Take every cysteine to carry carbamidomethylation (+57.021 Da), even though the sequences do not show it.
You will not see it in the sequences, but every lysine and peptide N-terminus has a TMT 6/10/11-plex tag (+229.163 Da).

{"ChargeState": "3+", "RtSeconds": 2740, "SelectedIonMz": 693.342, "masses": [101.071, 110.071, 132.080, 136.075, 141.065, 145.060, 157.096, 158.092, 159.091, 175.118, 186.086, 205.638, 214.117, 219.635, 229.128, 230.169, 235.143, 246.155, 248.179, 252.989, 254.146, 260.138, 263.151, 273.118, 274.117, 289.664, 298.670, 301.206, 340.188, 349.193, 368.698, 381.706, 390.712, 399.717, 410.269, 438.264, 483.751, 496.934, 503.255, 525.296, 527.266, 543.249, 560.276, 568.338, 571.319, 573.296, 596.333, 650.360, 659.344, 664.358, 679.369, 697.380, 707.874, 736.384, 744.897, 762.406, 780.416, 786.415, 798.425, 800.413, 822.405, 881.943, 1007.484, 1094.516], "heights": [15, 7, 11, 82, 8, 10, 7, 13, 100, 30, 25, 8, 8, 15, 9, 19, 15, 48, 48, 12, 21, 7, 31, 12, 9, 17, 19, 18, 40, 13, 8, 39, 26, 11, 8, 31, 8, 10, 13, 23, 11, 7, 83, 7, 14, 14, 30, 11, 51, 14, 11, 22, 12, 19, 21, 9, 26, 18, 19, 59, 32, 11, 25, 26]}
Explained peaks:
y1 +R 175.12
y2 +A 246.16
y5 +GAE 503.26
y6 +G 560.28
y7 +V 659.34
y8 +Y 822.41
y10 +GQ 1007.48
y11 +S 1094.52
b1 +A 301.21
b2 +H 438.26
b2(2+) 219.64
b3 +S 525.30
b3(2+) 263.15
b4 +A 596.33
b4(2+) 298.67
b5 +T 697.38
b5(2+) 349.19
b6 +T 798.43
b6(2+) 399.72
y1-NH3 158.09
y2-NH3 229.13
y6-NH3 543.25
b3-H2O(2+) 254.15
b4-H2O(2+) 289.66
b5-H2O 679.37
b5-H2O(2+) 340.19
b6-H2O 780.42
b6-H2O(2+) 390.71
b7-H2O(2+) 483.75
b8-H2O(2+) 527.27
a2 410.27
a4 568.34
internal SG 145.06
internal VG 157.10
internal GQ 186.09
internal VGG 214.12
internal SGQ 273.12
internal WS 274.12
immonium Q 101.07
immonium H 110.07
immonium Y 136.08
immonium W 159.09
intact tag 230.17
Candidate peptides:
1. AHSATTWSGQYVGGAEAR (prob. 0.99)
PTMs: only the fixed ones
Protein: Streptavidin (P22629)
Taxon: Streptomyces avidinii
Residues whose order the peaks leave open: G9-Q10, G14-E16

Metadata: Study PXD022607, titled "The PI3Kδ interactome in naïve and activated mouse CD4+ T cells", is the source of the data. Organism of origin: Mus musculus. Sample conditions: material: CD4+ T cell blasts; extract: streptavidin affinity purification; mixed: p110δ-AviTag vs control pull-down, unstimulated vs TCR-stimulated. The sample was digested using trypsin. MS/MS on Q Exactive Plus, fragmentation by HCD.